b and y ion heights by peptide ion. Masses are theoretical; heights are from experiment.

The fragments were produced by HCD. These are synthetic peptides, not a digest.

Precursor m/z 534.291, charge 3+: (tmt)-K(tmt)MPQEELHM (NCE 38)
150.058|300 (y1)
287.117|2400 (y2)
294.218|600 (b1²⁺)
359.738|1300 (b2²⁺)
400.201|200 (y3)
408.264|200 (b3²⁺)
472.294|1700 (b4²⁺)
536.815|4199 (b5²⁺)
587.428|300 (b1)
601.336|10000 (b6²⁺)
657.878|2000 (b7²⁺)
718.469|300 (b2)
1201.665|200 (b6)

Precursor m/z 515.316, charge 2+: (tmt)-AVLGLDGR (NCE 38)
175.119|900 (y1)
232.140|10000 (y2)
301.207|1801 (b1)
347.167|200 (y3)
400.276|2200 (b2)
513.360|1400 (b3)
517.273|500 (y5)
570.381|2100 (b4)
630.357|700 (y6)
683.465|800 (b5)
729.425|800 (y7)
798.492|3899 (b6)
855.514|400 (b7)

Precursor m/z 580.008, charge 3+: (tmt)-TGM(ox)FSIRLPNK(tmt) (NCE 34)
294.189|2413 (y3²⁺)
331.218|1035 (b1)
350.731|690 (y4²⁺)
376.276|2069 (y1)
428.782|345 (y5²⁺)
485.324|1379 (y6²⁺)
490.319|1035 (y2)
519.784|2413 (b7²⁺)
528.840|690 (y7²⁺)
535.275|690 (b3)
576.326|690 (b8²⁺)
587.371|10000 (y3)
602.374|1379 (y8²⁺)
682.343|690 (b4)
700.456|2413 (y4)
704.403|690 (y10²⁺)
769.375|1035 (b5)

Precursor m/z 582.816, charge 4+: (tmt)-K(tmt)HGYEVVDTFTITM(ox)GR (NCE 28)
462.931|3333 (b8³⁺)
480.223|10000 (y4)
496.613|3333 (b9³⁺)
537.311|5000 (b5²⁺)
579.319|5000 (b11³⁺)
586.845|10000 (b6²⁺)
593.308|6665 (y5)
636.379|5000 (b7²⁺)
693.893|10000 (b8²⁺)
744.417|8335 (b9²⁺)
817.951|1666 (b10²⁺)

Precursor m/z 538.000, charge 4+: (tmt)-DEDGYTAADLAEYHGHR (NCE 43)
175.119|3201 (y1)
253.633|1100 (y4²⁺)
312.178|700 (y2)
335.164|500 (y5²⁺)
345.197|2200 (b1)
369.199|3799 (y3)
399.686|400 (y6²⁺)
435.204|1100 (y7²⁺)
474.240|1899 (b2)
491.746|500 (y8²⁺)
506.258|3000 (y4)
549.260|300 (y9²⁺)
584.778|200 (y10²⁺)
589.267|6499 (b3)
646.288|10000 (b4)
669.322|3101 (y5)
798.364|2300 (y6)
809.352|2300 (b5)
869.401|3201 (y7)
910.399|200 (b6)
982.485|600 (y8)
1097.512|400 (y9)
1168.549|200 (y10)

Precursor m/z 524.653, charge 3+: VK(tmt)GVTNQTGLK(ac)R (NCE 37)
175.119|2200 (y1)
229.170|600 (b2²⁺)
257.681|600 (b3²⁺)
308.692|400 (y5²⁺)
345.224|1500 (y2)
357.739|1200 (b5²⁺)
414.761|700 (b6²⁺)
457.334|3601 (b2)
458.309|1000 (y3)
478.790|600 (b7²⁺)
514.355|6802 (b3)
515.330|8101 (y4)
613.423|4600 (b4)
616.378|10000 (y5)
714.471|1700 (b5)
736.941|300 (y11²⁺)
744.436|3401 (y6)
828.514|900 (b6)
858.479|3000 (y7)
959.527|3000 (y8)

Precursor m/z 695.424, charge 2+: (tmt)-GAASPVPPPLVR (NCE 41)
175.119|8501 (y1)
274.187|700 (y2)
287.192|3999 (b1)
339.719|200 (y6²⁺)
358.229|5698 (b2)
387.271|100 (y3)
429.266|5801 (b3)
484.324|1100 (y4)
516.298|9600 (b4)
552.332|200 (y11²⁺)
581.377|2000 (y5)
613.351|1100 (b5)
678.430|8301 (y6)
712.419|10000 (b6)
777.498|500 (y7)
809.472|200 (b7)
874.551|4099 (y8)
906.525|700 (b8)
961.583|1899 (y9)
1032.620|1500 (y10)
1103.657|800 (y11)

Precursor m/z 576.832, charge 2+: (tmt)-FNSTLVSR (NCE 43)
175.119|10000 (y1)
262.151|2000 (y2)
361.219|1100 (y3)
377.239|2900 (b1)
474.303|1200 (y4)
491.282|2500 (b2)
575.351|800 (y5)
578.314|3501 (b3)
662.383|1700 (y6)
679.361|9102 (b4)
776.426|2300 (y7)
792.445|5498 (b5)
891.514|1100 (b6)

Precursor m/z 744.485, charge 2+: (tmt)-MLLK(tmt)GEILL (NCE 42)
245.186|300 (y2)
361.211|3701 (b1)
472.822|1000 (b4²⁺)
474.295|3301 (b2)
501.333|800 (b5²⁺)
544.334|400 (y5)
565.854|10000 (b6²⁺)
587.379|2100 (b3)
622.396|2100 (b7²⁺)
678.938|600 (b8²⁺)
901.592|900 (y6)
1014.676|600 (y7)
1127.760|400 (y8)
1130.701|300 (b6)

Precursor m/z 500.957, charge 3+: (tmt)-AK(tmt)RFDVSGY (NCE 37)
182.081|10000 (y1)
239.103|4166 (y2)
326.135|833 (y3)
329.736|556 (b2²⁺)
407.787|556 (b3²⁺)
538.834|8888 (b5²⁺)
588.369|833 (b6²⁺)
631.885|1944 (b7²⁺)
660.395|2500 (b8²⁺)

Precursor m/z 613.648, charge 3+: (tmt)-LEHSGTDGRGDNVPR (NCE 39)
175.119|1899 (y1)
186.124|300 (y3²⁺)
272.172|1200 (y2)
305.182|800 (b3²⁺)
343.254|800 (b1)
348.698|300 (b4²⁺)
371.240|300 (y3)
377.208|400 (b5²⁺)
427.732|200 (b6²⁺)
435.731|10000 (y8²⁺)
472.297|1700 (b2)
485.283|3101 (y4)
493.244|200 (y9²⁺)
572.279|300 (y11²⁺)
591.807|500 (b9²⁺)
600.310|400 (y5)
609.356|700 (b3)
615.795|500 (y12²⁺)
657.331|1100 (y6)
677.831|3000 (b11²⁺)
684.324|1100 (y13²⁺)
696.388|300 (b4)
734.853|2200 (b12²⁺)
748.845|700 (y14²⁺)
784.387|700 (b13²⁺)
832.913|700 (b14²⁺)
854.457|2100 (b6)
870.454|400 (y8)
969.484|2100 (b7)

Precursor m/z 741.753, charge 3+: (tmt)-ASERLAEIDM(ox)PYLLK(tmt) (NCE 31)
301.207|200 (b1)
337.195|200 (b4²⁺)
376.276|1600 (y1)
429.256|100 (b6²⁺)
431.784|700 (y5²⁺)
489.360|1801 (y2)
493.777|900 (b7²⁺)
505.301|100 (y6²⁺)
517.282|200 (b3)
550.319|300 (b8²⁺)
602.444|1300 (y3)
607.833|10000 (b9²⁺)
681.350|1600 (b10²⁺)
811.408|600 (b12²⁺)
853.989|200 (y12²⁺)
862.560|2000 (y5)
867.950|600 (b13²⁺)
924.492|300 (b14²⁺)
986.547|200 (b7)
1009.595|1300 (y6)
1099.631|100 (b8)
1214.658|500 (b9)
1361.693|200 (b10)